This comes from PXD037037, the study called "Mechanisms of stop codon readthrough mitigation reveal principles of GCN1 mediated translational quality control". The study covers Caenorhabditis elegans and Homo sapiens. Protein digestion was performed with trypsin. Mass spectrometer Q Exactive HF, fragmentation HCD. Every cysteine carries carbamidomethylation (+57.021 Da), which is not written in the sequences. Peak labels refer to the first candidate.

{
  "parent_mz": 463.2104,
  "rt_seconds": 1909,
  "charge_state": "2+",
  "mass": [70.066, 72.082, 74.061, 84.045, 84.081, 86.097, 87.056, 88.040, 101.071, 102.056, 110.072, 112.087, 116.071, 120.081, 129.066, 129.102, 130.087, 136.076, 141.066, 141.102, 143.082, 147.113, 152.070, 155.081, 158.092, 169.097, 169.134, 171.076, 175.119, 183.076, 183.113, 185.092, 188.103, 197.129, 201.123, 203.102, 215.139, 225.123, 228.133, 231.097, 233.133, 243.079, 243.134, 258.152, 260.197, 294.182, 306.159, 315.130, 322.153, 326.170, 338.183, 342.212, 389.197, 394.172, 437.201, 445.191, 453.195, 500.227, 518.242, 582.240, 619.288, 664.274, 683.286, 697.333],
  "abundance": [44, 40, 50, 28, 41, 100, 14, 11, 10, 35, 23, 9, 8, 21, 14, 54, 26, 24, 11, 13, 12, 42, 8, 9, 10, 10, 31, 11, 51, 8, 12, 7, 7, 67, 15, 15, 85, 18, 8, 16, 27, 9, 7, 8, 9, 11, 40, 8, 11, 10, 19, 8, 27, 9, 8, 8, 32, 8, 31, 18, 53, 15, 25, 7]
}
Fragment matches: immonium L/I (86.097); a2 (215.139); y5-CH4SO (619.288); y1 (175.119); immonium T (74.061); y2 (306.159); a1 (102.056); y3 (453.195); y4-CH4SO (518.242); immonium E-H2O (84.045); y3-CH4SO (389.197); y5 (683.286); b2-H2O (225.123); y4 (582.240); b3-H2O (326.170); y1-NH3 (158.092); immonium R-NH3 (112.087); b2 (243.134)
Top hit: ELTEM[Oxidation]MR (tentative); or ELTEMM[Oxidation]R (doubtful)
Observed mass: 924.406 Da